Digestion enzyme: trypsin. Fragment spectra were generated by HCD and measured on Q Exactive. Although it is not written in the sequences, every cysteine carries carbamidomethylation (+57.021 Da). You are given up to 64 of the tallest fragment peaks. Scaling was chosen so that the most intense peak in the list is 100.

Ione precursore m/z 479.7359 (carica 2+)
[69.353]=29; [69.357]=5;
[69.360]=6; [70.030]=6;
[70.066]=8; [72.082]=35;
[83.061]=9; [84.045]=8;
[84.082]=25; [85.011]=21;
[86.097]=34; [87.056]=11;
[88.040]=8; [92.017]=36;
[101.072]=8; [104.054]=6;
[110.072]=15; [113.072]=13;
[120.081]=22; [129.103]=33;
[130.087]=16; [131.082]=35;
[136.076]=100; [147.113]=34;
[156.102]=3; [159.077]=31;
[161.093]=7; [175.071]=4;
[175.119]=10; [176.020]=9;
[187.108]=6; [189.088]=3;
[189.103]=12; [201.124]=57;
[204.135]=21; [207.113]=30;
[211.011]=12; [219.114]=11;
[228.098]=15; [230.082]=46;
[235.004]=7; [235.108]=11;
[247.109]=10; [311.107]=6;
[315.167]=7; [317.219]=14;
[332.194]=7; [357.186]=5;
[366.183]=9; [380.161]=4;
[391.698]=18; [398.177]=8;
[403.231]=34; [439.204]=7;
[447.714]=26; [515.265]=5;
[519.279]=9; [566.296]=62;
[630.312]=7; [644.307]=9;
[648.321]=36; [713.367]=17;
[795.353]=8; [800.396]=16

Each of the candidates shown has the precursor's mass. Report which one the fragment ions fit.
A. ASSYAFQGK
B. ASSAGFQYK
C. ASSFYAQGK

C, that is, ASSFYAQGK. Matched b and y ion counts: 7 for A, 5 for B and 9 for C.

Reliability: confident
Marked peaks: 84.045 -> immonium Q-NH3, 84.082 -> immonium K-NH3, 101.072 -> immonium Q, 120.081 -> immonium F, 129.103 -> y1-H2O, 130.087 -> y1-NH3, 131.082 -> a2, 136.076 -> immonium Y, 147.113 -> y1, 159.077 -> b2, 187.108 -> y2-NH3, 204.135 -> y2, 228.098 -> b3-H2O, 315.167 -> y3-NH3, 332.194 -> y3, 357.186 -> y6++, 391.698 -> y7-H2O++, 403.231 -> y4, 566.296 -> y5, 713.367 -> y6, 800.396 -> y7
Likely co-fragmented peptide: YM(+15.99)ESDGIK/2 at m/z 479.71, with 311.107 -> b2, 317.219 -> y3, 519.279 -> y5, 648.321 -> y6, 795.353 -> y7